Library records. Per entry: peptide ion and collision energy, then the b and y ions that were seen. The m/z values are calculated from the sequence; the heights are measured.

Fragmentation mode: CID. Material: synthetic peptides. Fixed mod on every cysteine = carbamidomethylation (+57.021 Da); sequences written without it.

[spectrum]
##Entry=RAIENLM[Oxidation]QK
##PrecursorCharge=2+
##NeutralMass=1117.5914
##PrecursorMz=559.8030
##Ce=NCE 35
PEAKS
  [228.146, 441] b2
  [275.171, 1911] y2
  [325.171, 294] y5++
  [341.230, 2059] b3
  [349.203, 1177] b6++
  [422.207, 3676] y3
  [446.234, 735] y7++
  [470.272, 7060] b4
  [486.750, 2942] b8++
  [535.291, 1177] y4
  [584.315, 3969] b5
  [649.334, 3676] y5
  [697.399, 9115] b6
  [778.376, 735] y6
  [844.435, 9999] b7
  [891.460, 294] y7
  [962.498, 882] y8
  [972.493, 4707] b8

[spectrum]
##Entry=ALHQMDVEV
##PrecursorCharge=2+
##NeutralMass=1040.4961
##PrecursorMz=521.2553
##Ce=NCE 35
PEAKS
  [247.129, 900] y2
  [322.187, 200] b3
  [346.197, 200] y3
  [398.195, 600] b7++
  [450.246, 200] b4
  [461.224, 100] y4
  [462.716, 9999] b8++
  [581.286, 300] b5
  [696.313, 800] b6
  [795.382, 4699] b7
  [924.424, 4099] b8

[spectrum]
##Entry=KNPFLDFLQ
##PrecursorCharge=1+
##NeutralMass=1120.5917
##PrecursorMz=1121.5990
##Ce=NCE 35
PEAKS
  [487.266, 300] b4
  [600.350, 1100] b5
  [715.377, 2800] b6
  [862.446, 6098] b7
  [879.461, 3899] y7
  [975.530, 9999] b8
  [993.504, 600] y8

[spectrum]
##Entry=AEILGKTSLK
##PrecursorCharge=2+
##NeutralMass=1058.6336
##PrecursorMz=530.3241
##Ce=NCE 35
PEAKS
  [201.087, 2800] b2
  [260.197, 200] y2
  [314.171, 3701] b3
  [347.229, 300] y3
  [373.742, 900] y7++
  [427.255, 700] b4
  [430.284, 9999] y8++
  [448.277, 1100] y4
  [484.277, 200] b5
  [494.806, 1000] y9++
  [576.372, 700] y5
  [612.372, 300] b6
  [633.393, 8598] y6
  [713.419, 500] b7
  [746.477, 6401] y7
  [800.451, 300] b8
  [859.561, 2400] y8
  [913.535, 800] b9

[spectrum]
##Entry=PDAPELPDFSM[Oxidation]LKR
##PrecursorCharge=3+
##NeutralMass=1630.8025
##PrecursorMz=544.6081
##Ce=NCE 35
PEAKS
  [175.119, 100] y1
  [213.087, 1700] b2
  [284.124, 1600] b3
  [399.221, 1999] y6++
  [416.298, 100] y3
  [505.260, 2600] y8++
  [510.219, 400] b5
  [561.802, 900] y9++
  [563.333, 100] y4
  [623.304, 800] b6
  [626.324, 1100] y10++
  [650.365, 300] y5
  [674.850, 9999] y11++
  [710.369, 6000] y12++
  [767.882, 3000] y13++
  [797.434, 400] y6
  [835.383, 600] b8
  [912.461, 200] y7
  [1009.514, 1100] y8

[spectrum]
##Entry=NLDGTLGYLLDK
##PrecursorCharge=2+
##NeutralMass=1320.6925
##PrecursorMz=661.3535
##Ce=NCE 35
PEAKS
  [228.134, 2300] b2
  [262.140, 800] y2
  [343.161, 700] b3
  [375.224, 1000] y3
  [400.183, 300] b4
  [488.308, 1800] y4
  [501.230, 1100] b5
  [547.790, 300] y10++
  [604.332, 700] y11++
  [614.314, 1800] b6
  [651.371, 1800] y5
  [671.336, 100] b7
  [708.393, 5898] y6
  [821.477, 2900] y7
  [834.399, 700] b8
  [922.524, 1000] y8
  [947.483, 500] b9
  [979.546, 3701] y9
  [1060.567, 1000] b10
  [1094.573, 9999] y10
  [1175.594, 600] b11

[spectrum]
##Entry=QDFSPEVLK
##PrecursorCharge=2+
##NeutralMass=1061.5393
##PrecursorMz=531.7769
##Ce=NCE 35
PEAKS
  [244.093, 500] b2
  [244.658, 100] y4++
  [260.197, 600] y2
  [359.265, 300] y3
  [391.161, 500] b3
  [410.234, 700] y7++
  [478.193, 300] b4
  [488.308, 300] y4
  [585.361, 9999] y5
  [672.393, 2099] y6
  [803.357, 100] b7
  [819.461, 1800] y7
  [916.441, 200] b8
  [934.488, 200] y8

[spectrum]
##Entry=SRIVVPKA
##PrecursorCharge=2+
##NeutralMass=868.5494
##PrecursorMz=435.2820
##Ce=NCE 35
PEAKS
  [218.150, 300] y2
  [244.140, 200] b2
  [315.203, 2700] y3
  [326.711, 800] b6++
  [390.758, 300] b7++
  [414.271, 200] y4
  [456.293, 600] b4
  [555.361, 9999] b5
  [652.414, 200] b6

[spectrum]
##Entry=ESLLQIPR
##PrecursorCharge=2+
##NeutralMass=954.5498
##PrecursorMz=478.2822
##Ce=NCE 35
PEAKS
  [175.119, 400] y1
  [217.082, 200] b2
  [272.172, 9198] y2
  [313.703, 600] y5++
  [330.166, 500] b3
  [370.245, 800] y6++
  [385.256, 9999] y3
  [443.250, 700] b4
  [513.314, 6801] y4
  [571.309, 600] b5
  [626.398, 2099] y5
  [684.393, 900] b6
  [739.482, 700] y6

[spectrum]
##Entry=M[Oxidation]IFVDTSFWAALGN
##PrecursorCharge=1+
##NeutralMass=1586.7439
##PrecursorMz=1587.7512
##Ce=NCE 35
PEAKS
  [622.291, 1739] b5
  [631.320, 1305] y6
  [723.338, 1739] b6
  [778.388, 1305] y7
  [810.370, 1739] b7
  [865.420, 1305] y8
  [957.439, 2174] b8
  [966.468, 2610] y9
  [1081.495, 1739] y10
  [1143.518, 5219] b9
  [1180.563, 1305] y11
  [1214.555, 7392] b10
  [1285.592, 870] b11
  [1327.632, 9999] y12
  [1398.676, 870] b12
  [1440.716, 1739] y13
  [1455.698, 1305] b13

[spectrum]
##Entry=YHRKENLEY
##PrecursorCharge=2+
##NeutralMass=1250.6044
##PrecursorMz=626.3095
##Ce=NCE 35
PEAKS
  [293.166, 600] b4++
  [301.130, 1000] b2
  [414.709, 200] b6++
  [457.231, 600] b3
  [471.251, 1600] b7++
  [476.248, 100] y7++
  [535.773, 9999] b8++
  [544.778, 1100] y8++
  [585.326, 500] b4
  [714.368, 400] b5
  [795.388, 300] y6
  [828.411, 500] b6
  [941.495, 800] b7
  [951.489, 600] y7
  [1070.538, 100] b8